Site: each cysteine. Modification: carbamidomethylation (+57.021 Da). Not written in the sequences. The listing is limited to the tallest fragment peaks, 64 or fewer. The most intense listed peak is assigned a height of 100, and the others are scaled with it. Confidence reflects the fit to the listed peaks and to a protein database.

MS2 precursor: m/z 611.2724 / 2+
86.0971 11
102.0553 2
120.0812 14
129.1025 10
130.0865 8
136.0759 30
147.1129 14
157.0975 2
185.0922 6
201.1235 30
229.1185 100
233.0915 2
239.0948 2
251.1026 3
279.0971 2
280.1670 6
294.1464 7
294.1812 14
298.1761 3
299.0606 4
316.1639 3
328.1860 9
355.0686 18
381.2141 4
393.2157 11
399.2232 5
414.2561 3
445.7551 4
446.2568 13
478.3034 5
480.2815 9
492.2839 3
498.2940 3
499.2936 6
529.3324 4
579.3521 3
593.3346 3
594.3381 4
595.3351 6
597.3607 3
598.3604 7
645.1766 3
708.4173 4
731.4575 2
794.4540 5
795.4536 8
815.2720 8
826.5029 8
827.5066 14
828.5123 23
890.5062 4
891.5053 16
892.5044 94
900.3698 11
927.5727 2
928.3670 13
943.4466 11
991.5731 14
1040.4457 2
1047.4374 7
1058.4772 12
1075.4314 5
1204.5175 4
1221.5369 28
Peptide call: YDDNDVAIFK and a sodium ion in place of a proton (+21.982 Da), position not fixed by the fragments
Confidence: highly likely, 90%
Source protein: Type IX secretion system membrane protein PorP/SprF (Fjoh_3951, A5FCV6) | Species: Flavobacterium johnsoniae | Measured neutral mass: 1220.530 Da
Fragment ions: {"86.0971": "Imm-L/I", "120.0812": "Imm-F", "129.1025": "y1-H2O", "130.0865": "y1-NH3", "136.0759": "Imm-Y", "147.1129": "y1", "251.1026": "a2", "279.0971": "b2", "294.1812": "y2", "478.3034": "y4", "645.1766": "b5", "900.3698": "a8", "928.3670": "b8", "943.4466": "y8", "1047.4374": "a9", "1058.4772": "y9", "1075.4314": "b9", "1221.5369": "parent"}

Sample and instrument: Species: Flavobacterium johnsoniae. The digest was prepared with trypsin. What were the spectra measured on? Q Exactive Plus. Fragments with a clear isotope pattern were recalculated as singly charged ions.